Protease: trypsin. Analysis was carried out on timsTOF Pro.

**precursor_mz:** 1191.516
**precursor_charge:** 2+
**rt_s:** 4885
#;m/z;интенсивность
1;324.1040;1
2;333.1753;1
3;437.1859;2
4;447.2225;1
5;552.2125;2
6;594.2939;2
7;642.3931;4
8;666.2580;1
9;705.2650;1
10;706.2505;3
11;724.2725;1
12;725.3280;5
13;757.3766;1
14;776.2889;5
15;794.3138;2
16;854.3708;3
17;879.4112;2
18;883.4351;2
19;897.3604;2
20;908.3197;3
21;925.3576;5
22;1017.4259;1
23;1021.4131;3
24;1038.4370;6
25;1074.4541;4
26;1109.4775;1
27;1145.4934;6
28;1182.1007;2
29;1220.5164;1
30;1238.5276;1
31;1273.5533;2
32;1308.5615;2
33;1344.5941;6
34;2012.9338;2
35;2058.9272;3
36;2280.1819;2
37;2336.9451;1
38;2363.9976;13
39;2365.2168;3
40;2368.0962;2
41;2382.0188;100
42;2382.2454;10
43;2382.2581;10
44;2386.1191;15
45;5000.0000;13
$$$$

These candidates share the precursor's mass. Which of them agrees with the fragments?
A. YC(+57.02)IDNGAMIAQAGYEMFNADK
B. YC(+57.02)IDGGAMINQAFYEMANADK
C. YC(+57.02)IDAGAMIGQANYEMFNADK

A, peptide YC(+57.02)IDNGAMIAQAGYEMFNADK. The b and y ions that match come to 20 for A, 7 for B and 10 for C.

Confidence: 99%
Annotated peaks:
324.10: b2
333.18: y3
437.19: b3
447.22: y4
552.21: b4
594.29: y5
666.26: b5
705.27: b6-H2O
706.25: b6-NH3
725.33: y6
794.31: b7
854.37: y7
897.36: a8
908.32: b8-NH3
925.36: b8
1017.43: y8
1021.41: b9-NH3
1038.44: b9
1074.45: y9
1109.48: b10
1145.49: y10
1220.52: b11-NH3
1273.55: y11
1308.56: b12
1344.59: y12
2058.93: y19
2382.02: precursor